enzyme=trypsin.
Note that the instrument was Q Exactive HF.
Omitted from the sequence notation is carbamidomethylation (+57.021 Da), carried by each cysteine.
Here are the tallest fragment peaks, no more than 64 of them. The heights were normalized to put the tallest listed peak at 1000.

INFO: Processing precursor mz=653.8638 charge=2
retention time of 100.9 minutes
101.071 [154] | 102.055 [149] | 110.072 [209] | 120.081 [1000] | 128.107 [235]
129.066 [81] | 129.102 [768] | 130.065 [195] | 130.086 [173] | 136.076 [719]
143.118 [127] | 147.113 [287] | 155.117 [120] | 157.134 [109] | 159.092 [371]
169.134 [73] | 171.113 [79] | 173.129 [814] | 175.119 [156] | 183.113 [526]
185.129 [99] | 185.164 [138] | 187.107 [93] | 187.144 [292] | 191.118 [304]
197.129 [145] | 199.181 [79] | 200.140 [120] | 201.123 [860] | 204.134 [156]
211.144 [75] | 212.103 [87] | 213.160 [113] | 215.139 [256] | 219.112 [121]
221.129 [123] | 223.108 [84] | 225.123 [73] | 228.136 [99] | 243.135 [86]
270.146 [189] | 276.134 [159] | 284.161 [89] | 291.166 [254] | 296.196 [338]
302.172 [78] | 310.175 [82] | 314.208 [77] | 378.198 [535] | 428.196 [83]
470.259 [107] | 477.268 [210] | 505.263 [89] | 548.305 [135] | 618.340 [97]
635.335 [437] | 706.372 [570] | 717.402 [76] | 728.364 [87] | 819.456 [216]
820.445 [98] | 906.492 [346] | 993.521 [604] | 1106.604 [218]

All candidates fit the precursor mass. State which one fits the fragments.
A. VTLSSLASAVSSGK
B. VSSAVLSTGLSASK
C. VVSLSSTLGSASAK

A - VTLSSLASAVSSGK.

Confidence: 0.99
Peak assignments: 147.113 is y1 | 204.134 is y2 | 291.166 is y3 | 378.198 is y4 | 477.268 is y5 | 548.305 is y6 | 635.335 is y7 | 706.372 is y8 | 819.456 is y9 | 906.492 is y10 | 993.521 is y11 | 1106.604 is y12 | 201.123 is b2 | 314.208 is b3 | 129.102 is y1-H2O | 130.086 is y1-NH3 | 187.107 is y2-NH3 | 183.113 is b2-H2O | 296.196 is b3-H2O | 470.259 is b5-H2O | 173.129 is a2 | 143.118 is AV-CO internal | 157.134 is LA-CO internal | 171.113 is AV internal | 185.129 is LA internal | 187.144 is TL-CO internal | 197.129 is TL-H2O internal | 215.139 is TL internal | 284.161 is TLS-H2O internal | 302.172 is TLS internal